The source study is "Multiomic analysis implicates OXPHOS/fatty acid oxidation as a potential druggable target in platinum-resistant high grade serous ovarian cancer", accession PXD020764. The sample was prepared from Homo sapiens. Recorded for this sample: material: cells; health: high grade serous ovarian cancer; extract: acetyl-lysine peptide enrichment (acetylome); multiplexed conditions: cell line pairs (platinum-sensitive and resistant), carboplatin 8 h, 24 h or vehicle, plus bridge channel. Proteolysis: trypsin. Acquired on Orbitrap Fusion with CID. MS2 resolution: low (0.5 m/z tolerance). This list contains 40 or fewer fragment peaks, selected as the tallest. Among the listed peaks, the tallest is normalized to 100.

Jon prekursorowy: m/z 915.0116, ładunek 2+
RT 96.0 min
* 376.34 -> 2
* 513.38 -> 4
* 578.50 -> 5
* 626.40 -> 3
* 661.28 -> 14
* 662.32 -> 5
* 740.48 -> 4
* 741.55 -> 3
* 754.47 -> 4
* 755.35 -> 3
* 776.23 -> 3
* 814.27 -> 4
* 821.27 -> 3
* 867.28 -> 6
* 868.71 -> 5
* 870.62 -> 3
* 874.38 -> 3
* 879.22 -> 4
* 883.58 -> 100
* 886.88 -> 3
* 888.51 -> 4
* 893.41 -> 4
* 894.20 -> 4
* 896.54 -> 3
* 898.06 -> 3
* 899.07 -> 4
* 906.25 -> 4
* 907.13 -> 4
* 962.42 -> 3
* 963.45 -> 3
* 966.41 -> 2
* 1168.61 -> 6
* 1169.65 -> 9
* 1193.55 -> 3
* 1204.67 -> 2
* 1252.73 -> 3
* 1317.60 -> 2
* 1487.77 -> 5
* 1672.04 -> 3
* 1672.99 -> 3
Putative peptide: [TMT6plex]-IK[Acetyl]LQIWDTAGQER (confidence 70%); [TMT6plex]-IK[Acetyl]IQLWDTAGQER (confidence 15%); [TMT6plex]-IK[Acetyl]LQLWDTAGQER (confidence 15%)
The I/L forms fit the peaks equally well.
Matched peaks, assuming the first: y6 = 661.28 | y7 +D = 776.23 | y8 +W = 962.42 | b2 +[TMT6plex]-IK[Acetyl] = 513.38 | b3 +L = 626.40 | b4 +Q = 754.47 | b7 +IWD = 1168.61 | b8-NH3 = 1252.73 | y6 13C = 662.32